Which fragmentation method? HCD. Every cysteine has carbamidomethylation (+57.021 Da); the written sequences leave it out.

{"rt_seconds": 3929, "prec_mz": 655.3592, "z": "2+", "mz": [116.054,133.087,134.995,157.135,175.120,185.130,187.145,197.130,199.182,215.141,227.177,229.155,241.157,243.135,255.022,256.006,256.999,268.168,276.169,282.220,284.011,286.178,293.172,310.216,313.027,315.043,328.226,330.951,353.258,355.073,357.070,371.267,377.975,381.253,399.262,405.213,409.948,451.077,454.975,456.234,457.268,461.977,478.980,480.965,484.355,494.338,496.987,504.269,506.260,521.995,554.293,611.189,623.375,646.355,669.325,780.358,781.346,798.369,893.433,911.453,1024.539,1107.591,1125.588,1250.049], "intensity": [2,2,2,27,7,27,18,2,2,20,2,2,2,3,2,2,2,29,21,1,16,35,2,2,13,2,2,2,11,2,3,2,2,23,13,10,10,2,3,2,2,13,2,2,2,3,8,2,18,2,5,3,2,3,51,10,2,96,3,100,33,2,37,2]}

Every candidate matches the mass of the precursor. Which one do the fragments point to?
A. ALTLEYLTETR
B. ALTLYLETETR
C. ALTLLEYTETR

Selected: C, ALTLLEYTETR. A count of matched b and y ions gives 11 for A, 11 for B and 13 for C.

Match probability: 0.99
Marked peaks: {"y7+": 911.453, "y6+": 798.369, "y5+": 669.325, "y9+": 1125.588, "b3+": 286.178, "y8+": 1024.539, "b3-H2O+": 268.168, "b2+": 185.130, "a2+": 157.135, "b4-H2O+": 381.253, "y2+": 276.169, "internal LT": 215.141, "internal LT-CO": 187.145, "y4+": 506.260, "b4+": 399.262, "y3+": 405.213, "y6-H2O+": 780.358, "y1+": 175.120, "y9-H2O++": 554.293, "p-H2O++": 646.355, "internal LE": 243.135, "b5-H2O+": 494.338, "b6-H2O+": 623.375, "internal LTL": 328.226, "internal LL-CO": 199.182, "a4+": 371.267, "y7++": 456.234, "internal LT-H2O": 197.130, "internal LTL-H2O": 310.216, "y6-NH3+": 781.346, "internal LL": 227.177, "internal TLLE": 457.268}